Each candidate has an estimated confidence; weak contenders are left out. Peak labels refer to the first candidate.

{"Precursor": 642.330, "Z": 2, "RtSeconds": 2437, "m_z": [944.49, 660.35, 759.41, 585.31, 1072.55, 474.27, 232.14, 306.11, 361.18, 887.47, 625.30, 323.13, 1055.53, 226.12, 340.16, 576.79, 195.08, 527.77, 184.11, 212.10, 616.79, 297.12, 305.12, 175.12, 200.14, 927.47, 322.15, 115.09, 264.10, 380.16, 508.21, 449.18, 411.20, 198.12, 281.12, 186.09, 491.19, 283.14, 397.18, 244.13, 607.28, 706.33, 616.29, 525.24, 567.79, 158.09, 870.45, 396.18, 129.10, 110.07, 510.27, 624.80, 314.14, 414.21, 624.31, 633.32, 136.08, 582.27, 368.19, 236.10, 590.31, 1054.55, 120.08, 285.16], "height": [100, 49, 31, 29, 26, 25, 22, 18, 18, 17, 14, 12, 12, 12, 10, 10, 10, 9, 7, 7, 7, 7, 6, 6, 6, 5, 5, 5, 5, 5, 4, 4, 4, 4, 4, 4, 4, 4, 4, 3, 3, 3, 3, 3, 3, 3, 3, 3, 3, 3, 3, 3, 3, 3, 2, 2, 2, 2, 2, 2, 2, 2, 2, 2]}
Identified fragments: y1+ +R at 175.12 | y2+ +G at 232.14 | y3+ +E at 361.18 | y4+ +I at 474.27 | y5+ +W at 660.35 | y6+ +V at 759.41 | y7+ +Q at 887.47 | y8+ +G at 944.49 | y9+ +Q at 1072.55 | y10++ +P at 585.31 | b2+ +NP at 212.10 | b3+ +Q at 340.16 | b4+ +G at 397.18 | b5+ +Q at 525.24 | b6+ +V at 624.31 | y1-NH3+ at 158.09 | y7-NH3+ at 870.45 | y8-NH3+ at 927.47 | y9-H2O+ at 1054.55 | y9-NH3+ at 1055.53 | y9-H2O++ at 527.77 | y10-NH3++ at 576.79 | b2-NH3+ at 195.08 | b3-H2O+ at 322.15 | b3-NH3+ at 323.13 | b4-NH3+ at 380.16 | b5-NH3+ at 508.21 | b6-NH3+ at 607.28 | a2+ at 184.11 | prec-H2O++ at 633.32 | internal QG at 186.09 | internal PQ-CO at 198.12 | internal PQ at 226.12 | internal PQG at 283.14 | internal GQV at 285.16 | internal QGQ at 314.14 | internal PQGQ at 411.20 | internal PQGQV at 510.27
Peptide matches:
1. NPQGQVWIEGR (99%)
Modifications: none
Molecular formula: C56H86N18O17
Calculated mass: 1282.6418 Da
Matched intensity: 80%
Bond coverage: 10 of 10
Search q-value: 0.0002
Measured neutral mass: 1282.645 Da
Termini: one end was not made by the enzyme

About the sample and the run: Recorded for this sample: organism: Brassica napus; material: rapeseed protein isolate; extract: alkaline extraction, acid precipitation, soluble at pH 7.2, ultrafiltration 3 kDa. The protein sample was treated with trypsin for digestion. How were the spectra acquired? On Orbitrap Exploris 480, using HCD.